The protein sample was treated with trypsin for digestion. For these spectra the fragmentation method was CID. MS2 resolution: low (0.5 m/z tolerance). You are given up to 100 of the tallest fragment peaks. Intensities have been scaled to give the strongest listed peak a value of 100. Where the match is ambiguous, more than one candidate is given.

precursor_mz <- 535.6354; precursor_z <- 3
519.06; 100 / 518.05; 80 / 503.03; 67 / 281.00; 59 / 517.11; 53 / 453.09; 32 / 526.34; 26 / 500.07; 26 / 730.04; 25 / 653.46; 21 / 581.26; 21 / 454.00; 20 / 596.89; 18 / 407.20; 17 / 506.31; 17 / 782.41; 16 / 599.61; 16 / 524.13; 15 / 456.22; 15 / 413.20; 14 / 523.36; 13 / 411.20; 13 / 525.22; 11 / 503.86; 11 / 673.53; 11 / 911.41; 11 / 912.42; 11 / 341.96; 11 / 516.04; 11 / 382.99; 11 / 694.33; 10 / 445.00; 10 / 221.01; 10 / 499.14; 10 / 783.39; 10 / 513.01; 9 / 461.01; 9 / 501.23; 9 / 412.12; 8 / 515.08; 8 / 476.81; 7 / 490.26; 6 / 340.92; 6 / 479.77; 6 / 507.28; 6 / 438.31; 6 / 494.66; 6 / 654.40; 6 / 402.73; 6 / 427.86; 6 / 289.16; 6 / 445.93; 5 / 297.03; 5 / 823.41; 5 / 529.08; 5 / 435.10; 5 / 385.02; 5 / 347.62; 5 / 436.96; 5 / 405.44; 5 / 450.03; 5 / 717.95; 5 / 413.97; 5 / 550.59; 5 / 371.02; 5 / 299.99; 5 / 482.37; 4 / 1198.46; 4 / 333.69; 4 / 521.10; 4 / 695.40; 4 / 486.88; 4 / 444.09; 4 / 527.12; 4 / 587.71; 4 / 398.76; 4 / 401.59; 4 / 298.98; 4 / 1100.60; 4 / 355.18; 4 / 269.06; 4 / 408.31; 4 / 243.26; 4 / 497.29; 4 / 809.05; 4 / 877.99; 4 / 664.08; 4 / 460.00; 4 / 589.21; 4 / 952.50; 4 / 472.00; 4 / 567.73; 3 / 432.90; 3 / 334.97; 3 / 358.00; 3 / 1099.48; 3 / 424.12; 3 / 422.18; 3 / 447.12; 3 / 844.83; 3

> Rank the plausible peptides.
IGEIPAIEEFVFLK
P(correct): 99%

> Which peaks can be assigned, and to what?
{"y3": 407.20, "y3 iso1": 408.31, "b4": 413.20, "y7^2+": 456.22, "y4": 506.31, "y4 iso1": 507.28, "y8^2+": 513.01, "b6": 581.26, "y10^2+": 596.89, "y5 or y11^2+": 653.46, "b12^2+": 673.53, "b7": 694.33, "b7 iso1": 695.40, "y12^2+": 717.95, "b13^2+": 730.04, "y6": 782.41, "y6 iso1": 783.39, "b8": 823.41, "y7": 911.41, "b9": 952.50, "b10": 1099.48}

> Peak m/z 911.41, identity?
Ion: y7. m/z: 911.41. Corresponds to the last 7 residues (EEFVFLK), charge 1+.